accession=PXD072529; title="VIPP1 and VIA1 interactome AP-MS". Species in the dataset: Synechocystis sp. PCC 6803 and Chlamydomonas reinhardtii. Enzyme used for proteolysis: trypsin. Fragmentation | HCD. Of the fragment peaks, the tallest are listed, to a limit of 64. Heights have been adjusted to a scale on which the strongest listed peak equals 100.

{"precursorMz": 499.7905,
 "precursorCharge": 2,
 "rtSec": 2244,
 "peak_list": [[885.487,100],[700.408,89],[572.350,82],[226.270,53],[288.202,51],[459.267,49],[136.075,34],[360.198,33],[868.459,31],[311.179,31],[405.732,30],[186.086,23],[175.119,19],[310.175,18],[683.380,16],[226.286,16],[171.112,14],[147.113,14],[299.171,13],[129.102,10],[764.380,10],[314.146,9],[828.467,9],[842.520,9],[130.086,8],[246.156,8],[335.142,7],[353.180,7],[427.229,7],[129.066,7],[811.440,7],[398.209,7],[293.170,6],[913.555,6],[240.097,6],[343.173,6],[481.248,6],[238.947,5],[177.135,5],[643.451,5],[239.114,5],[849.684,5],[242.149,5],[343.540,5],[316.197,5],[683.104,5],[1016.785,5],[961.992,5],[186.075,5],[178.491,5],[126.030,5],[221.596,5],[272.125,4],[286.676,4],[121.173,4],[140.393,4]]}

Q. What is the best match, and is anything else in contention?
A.
* IGQQLVNAR (confidence 0.99)

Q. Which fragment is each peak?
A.
- b2+, 171.11
- y1+, 175.12
- internal GQ, 186.09
- internal QL, 242.15
- y2+, 246.16
- y5++, 286.68
- b3+, 299.17
- internal GQQ, 314.15
- y3-NH3+, 343.17
- y3+, 360.20
- b4+, 427.23
- y4+, 459.27
- y5+, 572.35
- y6-NH3+, 683.38
- y6+, 700.41
- y7-NH3+, 811.44
- y7+, 828.47
- y8-NH3+, 868.46
- y8+, 885.49

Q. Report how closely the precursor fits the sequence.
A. By calculation the m/z is 499.7907, which means an error of -0.4 ppm.

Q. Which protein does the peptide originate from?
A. Ribulose bisphosphate carboxylase/oxygenase activase, chloroplastic (P23489, Chlamydomonas reinhardtii), residues 342 to 350 (shared; other genes: 1).